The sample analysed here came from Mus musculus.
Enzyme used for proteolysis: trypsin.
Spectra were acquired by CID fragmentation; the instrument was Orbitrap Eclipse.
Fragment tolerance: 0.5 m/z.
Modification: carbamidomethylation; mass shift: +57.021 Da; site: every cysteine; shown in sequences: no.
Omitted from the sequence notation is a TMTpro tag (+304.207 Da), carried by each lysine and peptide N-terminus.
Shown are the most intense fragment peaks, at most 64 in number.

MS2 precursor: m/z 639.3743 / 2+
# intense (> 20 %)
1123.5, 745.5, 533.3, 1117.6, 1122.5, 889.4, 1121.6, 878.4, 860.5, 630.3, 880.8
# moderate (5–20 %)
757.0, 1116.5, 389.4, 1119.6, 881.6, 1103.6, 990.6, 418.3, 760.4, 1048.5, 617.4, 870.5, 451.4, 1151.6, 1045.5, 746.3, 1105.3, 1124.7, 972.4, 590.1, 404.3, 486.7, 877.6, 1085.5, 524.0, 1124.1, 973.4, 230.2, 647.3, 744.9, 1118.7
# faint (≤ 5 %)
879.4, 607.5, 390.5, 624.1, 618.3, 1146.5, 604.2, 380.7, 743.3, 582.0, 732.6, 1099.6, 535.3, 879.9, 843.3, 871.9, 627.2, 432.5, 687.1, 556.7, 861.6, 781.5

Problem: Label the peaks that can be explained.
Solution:
745.5: y7
533.3: b2
889.4: b6
860.5: y8
630.3: precursor-H2O++
389.4: y3
1103.6: b8
990.6: b7
418.3: b1
760.4: b5
746.3: y7 M+1
972.4: b7-H2O
1085.5: b8-H2O
647.3: b4
390.5: y3 M+1
843.3: y8-NH3
861.6: y8 M+1

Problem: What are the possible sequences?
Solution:
1. IDGGLETLR | 0.99